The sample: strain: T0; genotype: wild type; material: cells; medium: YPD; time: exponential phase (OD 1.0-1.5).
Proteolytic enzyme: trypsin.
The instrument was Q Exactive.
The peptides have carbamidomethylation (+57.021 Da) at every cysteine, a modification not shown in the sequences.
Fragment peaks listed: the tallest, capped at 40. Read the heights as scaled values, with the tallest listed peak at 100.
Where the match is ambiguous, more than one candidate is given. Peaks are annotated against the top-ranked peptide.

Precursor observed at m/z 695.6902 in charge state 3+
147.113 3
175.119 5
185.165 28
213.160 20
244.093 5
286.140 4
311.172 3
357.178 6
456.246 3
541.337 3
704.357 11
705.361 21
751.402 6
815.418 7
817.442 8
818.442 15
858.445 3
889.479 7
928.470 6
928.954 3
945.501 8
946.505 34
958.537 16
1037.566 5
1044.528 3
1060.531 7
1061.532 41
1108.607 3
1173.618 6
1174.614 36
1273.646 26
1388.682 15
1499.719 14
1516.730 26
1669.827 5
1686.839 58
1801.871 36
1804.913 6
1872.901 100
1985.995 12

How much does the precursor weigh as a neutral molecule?
Neutral mass = 3 × (m/z − 1.00728) = 2084.049 Da.

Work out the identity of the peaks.
175.119 = y(1) +R, 958.537 = y(8), 1273.646 = y(11) +AED, 1388.682 = y(12) +D, 1516.730 = y(13) +Q, 815.418 = y(14)++ +I, 1686.839 = y(15) +G, 1801.871 = y(16) +D, 1872.901 = y(17) +A, 1985.995 = y(18) +L, 213.160 = b(2) +VL, 456.246 = b(5) +ADG, 1499.719 = y(13)-NH3, 1669.827 = y(15)-NH3, 185.165 = a(2), 244.093 = int. QD, 286.140 = int. DGI, 357.178 = int. IQD

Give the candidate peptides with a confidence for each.
- VLADGIQDAEDLSERVQAR 99%

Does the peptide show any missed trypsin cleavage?
It contains 1, located after R15.

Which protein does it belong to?
Asr2p (ASR2, A0A1D8PTU7), residues 209 to 227.

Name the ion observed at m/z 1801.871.
m/z: 1801.871 | Ion: y(16) | Description: the last 16 residues (DGIQDAEDLSERVQAR), charge 1+